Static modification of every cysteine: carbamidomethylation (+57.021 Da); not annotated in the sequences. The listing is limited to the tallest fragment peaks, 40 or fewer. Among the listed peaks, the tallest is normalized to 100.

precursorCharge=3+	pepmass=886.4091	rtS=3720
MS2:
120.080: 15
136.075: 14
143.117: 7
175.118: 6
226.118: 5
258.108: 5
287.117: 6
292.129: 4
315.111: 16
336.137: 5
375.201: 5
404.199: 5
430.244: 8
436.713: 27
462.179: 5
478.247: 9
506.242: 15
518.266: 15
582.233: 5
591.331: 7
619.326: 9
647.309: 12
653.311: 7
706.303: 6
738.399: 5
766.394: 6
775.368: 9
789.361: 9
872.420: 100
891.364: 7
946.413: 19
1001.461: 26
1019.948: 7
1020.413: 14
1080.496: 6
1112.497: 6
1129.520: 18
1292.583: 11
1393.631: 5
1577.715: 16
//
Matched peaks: 175.12: y1 | 518.27: y4 | 647.31: y5 | 775.37: y6 | 872.42: y7 | 436.71: y7^2+ | 1001.46: y8 | 1129.52: y9 | 1292.58: y10 | 1393.63: y11 | 1577.72: y13 | 789.36: y13^2+ | 946.41: y16^2+ | 1019.95: y17^2+ | 375.20: b4 | 506.24: b5 | 619.33: b6 | 766.39: b7 | 1080.50: b10 | 1112.50: y9-17 | 143.12: a2 | 478.25: a5 | 591.33: a6 | 738.40: a7 | 226.12: PQ internal | 258.11: QE internal | 292.13: YQ internal | 315.11: PGC internal | 336.14: FGM internal | 462.18: FPGC internal | 706.30: PSTYQE internal | 120.08: imm. F | 136.08: imm. Y
Possible peptides:
* GIFGMIFPGCPSTYQEPQESQQR (confidence 99%)
Modified residues: only the fixed ones; Elemental formula: C116H173N31O37S2; Matched intensity: 89%; Bond coverage: 14 of 22; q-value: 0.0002; Protein: Glycinin G2 (GY2, P04405); Measured neutral mass: 2656.205 Da; Order taken from the database: G1-G4, P8-C10, P11-S12, S20-Q22

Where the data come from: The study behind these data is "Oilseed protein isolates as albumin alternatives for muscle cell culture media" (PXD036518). The sample: organism: Glycine max; material: soybean protein isolate; extract: alkaline extraction, acid precipitation, soluble at pH 7.2, ultrafiltration 3 kDa. Peptides were generated by digestion with trypsin. The instrument in this experiment was Orbitrap Exploris 480; ions were fragmented by HCD.